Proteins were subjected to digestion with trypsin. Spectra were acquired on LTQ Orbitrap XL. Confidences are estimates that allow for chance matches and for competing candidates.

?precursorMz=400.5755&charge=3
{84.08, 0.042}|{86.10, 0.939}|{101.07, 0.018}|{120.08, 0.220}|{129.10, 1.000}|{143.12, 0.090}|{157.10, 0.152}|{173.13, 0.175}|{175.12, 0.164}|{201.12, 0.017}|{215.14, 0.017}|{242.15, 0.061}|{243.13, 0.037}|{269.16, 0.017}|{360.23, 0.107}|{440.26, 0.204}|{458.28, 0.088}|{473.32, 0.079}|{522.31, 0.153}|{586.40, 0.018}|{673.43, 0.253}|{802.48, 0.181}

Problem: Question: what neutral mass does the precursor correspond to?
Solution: The neutral mass is 1198.705 Da, from (m/z − 1.00728) × 3.

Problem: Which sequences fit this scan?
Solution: GVGALESLLGKR [99%]

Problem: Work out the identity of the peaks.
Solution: 84.08 = immonium K-NH3; 86.10 = immonium L/I; 129.10 = a2; 157.10 = b2; 173.13 = internal SL-CO; 175.12 = y1; 201.12 = internal SL; 215.14 = internal LE-CO; 242.15 = internal GAL; 243.13 = internal LE; 360.23 = y3; 458.28 = y8 2+; 473.32 = y4; 522.31 = y10 2+; 586.40 = y5; 673.43 = y6; 802.48 = y7